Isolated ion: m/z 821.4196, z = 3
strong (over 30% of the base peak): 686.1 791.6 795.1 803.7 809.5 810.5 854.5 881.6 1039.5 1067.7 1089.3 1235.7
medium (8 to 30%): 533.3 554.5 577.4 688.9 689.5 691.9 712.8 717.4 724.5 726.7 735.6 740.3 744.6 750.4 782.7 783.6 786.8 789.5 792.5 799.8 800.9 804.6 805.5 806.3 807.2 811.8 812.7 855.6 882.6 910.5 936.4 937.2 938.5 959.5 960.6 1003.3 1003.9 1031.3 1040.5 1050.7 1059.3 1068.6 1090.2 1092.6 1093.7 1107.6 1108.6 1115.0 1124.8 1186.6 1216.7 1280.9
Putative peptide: SKIPEINVPNPSFTEFEVAESK - confident, 99%
Elemental formula: C111H172N26O37; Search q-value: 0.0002; Observed mass: 2461.237 Da
Ions assigned:
| m/z | ion |
|---|---|
| 533.3 | y5 |
| 686.1 | y12^2 |
| 791.6 | y14^2 |
| 809.5 | y7 |
| 810.5 | y7 M+1 |
| 881.6 | b8 |
| 882.6 | b8 M+1 |
| 938.5 | y8 |
| 1039.5 | y9 |
| 1040.5 | y9 M+1 |
| 1050.7 | b19^2 |
| 1067.7 | y19^2 |
| 1092.6 | b10 |
| 1093.7 | b10 M+1 |
| 1115.0 | b20^2 or y20-18^2 |
| 1186.6 | y10 |

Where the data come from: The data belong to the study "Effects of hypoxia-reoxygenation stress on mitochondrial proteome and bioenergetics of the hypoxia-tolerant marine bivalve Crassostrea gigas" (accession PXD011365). The sample under study is from Magallana gigas. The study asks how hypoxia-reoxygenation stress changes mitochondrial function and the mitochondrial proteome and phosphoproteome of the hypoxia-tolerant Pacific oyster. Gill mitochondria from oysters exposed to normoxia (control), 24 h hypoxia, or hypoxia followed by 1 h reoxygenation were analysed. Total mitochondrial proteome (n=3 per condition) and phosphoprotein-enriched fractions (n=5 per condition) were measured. Sample details: material: gill mitochondria; extract: phosphoprotein-enriched mitochondrial proteins. Protease: trypsin. Dissociation method: CID. Fragment m/z values are accurate only to about 0.5.